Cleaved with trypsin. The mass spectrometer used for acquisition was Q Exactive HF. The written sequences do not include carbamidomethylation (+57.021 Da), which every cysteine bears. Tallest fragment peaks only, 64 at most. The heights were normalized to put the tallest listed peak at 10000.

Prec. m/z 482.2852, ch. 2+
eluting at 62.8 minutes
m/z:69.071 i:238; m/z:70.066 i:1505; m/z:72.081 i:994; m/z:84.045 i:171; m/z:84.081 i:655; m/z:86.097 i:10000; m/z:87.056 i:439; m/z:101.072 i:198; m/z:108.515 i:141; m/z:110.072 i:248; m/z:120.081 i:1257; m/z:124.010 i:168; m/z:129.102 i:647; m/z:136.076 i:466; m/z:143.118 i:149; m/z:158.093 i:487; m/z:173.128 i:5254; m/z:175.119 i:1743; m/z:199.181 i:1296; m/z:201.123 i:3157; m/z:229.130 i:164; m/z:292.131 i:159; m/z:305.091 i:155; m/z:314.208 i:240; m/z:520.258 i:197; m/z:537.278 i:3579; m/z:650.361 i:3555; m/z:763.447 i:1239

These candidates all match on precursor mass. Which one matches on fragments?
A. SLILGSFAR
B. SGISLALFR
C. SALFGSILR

Answer: A

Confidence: 95%
Matched peaks:
86.097 → L/I immonium
120.081 → F immonium
158.093 → y1-NH3
173.128 → a2
175.119 → y1
201.123 → b2
229.130 → y2-NH3
292.131 → int. GSF
314.208 → b3
537.278 → y5
650.361 → y6
763.447 → y7